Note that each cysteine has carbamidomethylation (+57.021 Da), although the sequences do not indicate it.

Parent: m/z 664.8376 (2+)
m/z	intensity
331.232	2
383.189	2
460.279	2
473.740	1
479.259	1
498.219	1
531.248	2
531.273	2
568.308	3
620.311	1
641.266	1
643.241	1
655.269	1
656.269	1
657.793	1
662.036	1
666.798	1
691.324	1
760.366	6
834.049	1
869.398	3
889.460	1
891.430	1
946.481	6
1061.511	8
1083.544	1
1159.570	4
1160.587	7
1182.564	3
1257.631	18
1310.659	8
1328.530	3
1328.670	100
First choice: APVDGKADDELAK
Certainty: near certain, 99%
Modified residues: none
Error: -1.0 ppm
Backbone bonds with an ion: 9 of 12
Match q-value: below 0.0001
From protein: Trigger factor (tig, B8GX17)
Location: 250-262
Species: Caulobacter vibrioides
Order taken from the database: A7-D9, L11-A12
Ion assignments:
331.232  y3
383.189  b4
460.279  y4
473.740  y9++
568.308  b6
620.311  y12-H2O++
869.398  b9
889.460  y8
946.481  y9
1061.511  y10
1160.587  y11
1182.564  b12
1257.631  y12
1328.670  precursor

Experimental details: The specimen is from Caulobacter vibrioides NA1000. Sample details: strain: NA1000; material: whole cells. The peptides result from digestion with trypsin. The experiment used timsTOF Pro as its mass spectrometer.